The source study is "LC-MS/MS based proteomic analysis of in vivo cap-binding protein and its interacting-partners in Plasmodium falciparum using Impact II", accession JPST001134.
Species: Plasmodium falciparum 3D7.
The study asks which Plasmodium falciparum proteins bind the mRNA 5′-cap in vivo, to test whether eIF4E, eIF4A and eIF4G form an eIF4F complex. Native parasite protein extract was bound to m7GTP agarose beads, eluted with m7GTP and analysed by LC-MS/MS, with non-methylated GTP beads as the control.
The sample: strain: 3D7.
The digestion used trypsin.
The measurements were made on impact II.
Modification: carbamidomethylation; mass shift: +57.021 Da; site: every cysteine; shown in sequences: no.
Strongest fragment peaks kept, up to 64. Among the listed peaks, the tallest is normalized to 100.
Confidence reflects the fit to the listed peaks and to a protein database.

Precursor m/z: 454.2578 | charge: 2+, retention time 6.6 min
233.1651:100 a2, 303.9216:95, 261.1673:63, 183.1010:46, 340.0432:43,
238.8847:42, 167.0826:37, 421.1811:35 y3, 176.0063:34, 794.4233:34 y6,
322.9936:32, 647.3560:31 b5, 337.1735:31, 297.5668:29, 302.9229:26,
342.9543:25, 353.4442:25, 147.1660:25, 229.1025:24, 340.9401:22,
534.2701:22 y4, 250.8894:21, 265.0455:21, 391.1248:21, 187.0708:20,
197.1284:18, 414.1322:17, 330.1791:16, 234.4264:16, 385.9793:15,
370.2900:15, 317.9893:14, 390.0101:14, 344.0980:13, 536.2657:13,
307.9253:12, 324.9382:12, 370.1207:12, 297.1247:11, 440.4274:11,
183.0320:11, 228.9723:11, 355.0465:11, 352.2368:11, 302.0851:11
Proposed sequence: IFLLCNK (0.95)
PTMs: only the fixed ones; Mass error: +1.5 ppm; Matched intensity: 19%; Cleavages seen: 4 of 6; Protein's organism: Plasmodium falciparum; Observed mass: 906.501 Da